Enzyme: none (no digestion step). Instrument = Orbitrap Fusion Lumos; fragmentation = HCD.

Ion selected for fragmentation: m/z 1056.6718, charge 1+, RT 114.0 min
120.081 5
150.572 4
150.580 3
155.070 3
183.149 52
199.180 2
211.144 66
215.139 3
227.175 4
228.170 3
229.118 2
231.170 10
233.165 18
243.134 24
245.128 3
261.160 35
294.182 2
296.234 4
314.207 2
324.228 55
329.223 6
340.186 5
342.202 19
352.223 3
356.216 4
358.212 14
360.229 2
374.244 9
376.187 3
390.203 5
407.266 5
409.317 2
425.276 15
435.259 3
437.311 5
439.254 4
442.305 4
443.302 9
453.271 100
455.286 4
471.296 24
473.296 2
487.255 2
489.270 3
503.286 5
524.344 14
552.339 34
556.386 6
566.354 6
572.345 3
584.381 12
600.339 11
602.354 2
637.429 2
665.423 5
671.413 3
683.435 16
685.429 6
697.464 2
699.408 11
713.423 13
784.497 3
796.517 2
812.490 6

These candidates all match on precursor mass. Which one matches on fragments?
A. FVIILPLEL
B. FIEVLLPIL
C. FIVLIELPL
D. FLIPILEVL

FLIPILEVL, labeled D.

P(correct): 0.99
Assignments: 231.170 y2, 473.296 y4, 683.435 y6, 796.517 y7, 261.160 b2, 374.244 b3, 471.296 b4, 584.381 b5, 697.464 b6, 342.202 y3-H2O, 455.286 y4-H2O, 665.423 y6-H2O, 233.165 a2, 443.302 a4, 556.386 a5, 324.228 int LIP, 356.216 int ILE, 437.311 int LIPI, 453.271 int PILE, 552.339 int PILEV, 120.081 immonium F